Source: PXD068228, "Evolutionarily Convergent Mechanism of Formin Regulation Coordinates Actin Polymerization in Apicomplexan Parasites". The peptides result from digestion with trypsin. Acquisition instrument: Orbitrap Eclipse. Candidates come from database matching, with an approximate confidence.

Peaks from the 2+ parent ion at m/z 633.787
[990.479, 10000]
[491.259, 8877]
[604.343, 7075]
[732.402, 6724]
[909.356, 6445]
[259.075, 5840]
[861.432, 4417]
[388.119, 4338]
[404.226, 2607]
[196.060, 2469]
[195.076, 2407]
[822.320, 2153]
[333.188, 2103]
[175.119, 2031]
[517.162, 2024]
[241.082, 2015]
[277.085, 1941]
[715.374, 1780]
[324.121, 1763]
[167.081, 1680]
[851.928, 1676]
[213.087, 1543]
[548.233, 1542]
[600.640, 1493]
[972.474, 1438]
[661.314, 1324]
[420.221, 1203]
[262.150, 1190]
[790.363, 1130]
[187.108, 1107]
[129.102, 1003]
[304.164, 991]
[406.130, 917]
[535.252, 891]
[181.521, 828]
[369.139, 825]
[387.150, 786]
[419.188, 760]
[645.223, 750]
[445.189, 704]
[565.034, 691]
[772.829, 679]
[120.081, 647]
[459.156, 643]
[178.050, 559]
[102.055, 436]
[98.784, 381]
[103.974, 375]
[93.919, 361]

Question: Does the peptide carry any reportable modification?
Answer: Yes (oxidation on M2).

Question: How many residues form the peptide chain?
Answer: The peptide has 11 residues.

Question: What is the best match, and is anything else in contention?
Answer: EM[+15.9949]EEQLSAASR
Estimated confidence: 99%

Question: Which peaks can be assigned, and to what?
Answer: 175.119 is y1; 262.150 is y2; 333.188 is y3; 404.226 is y4; 491.259 is y5; 604.343 is y6; 732.402 is y7; 861.432 is y8; 990.479 is y9; 277.085 is b2; 406.130 is b3; 715.374 is y7-NH3; 972.474 is y9-H2O; 213.087 is b2-CH4SO; 259.075 is b2-H2O; 388.119 is b3-H2O; 517.162 is b4-H2O; 645.223 is b5-H2O; 102.055 is a1; 369.139 is internal EEQ-H2O; 387.150 is internal EEQ

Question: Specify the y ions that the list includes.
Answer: y1, y2, y3, y4, y5, y6, y7, y8 and y9.

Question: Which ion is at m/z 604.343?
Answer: Ion y6 is the peak at m/z 604.343: the last 6 residues (LSAASR), charge 1+.

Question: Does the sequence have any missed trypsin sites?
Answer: No.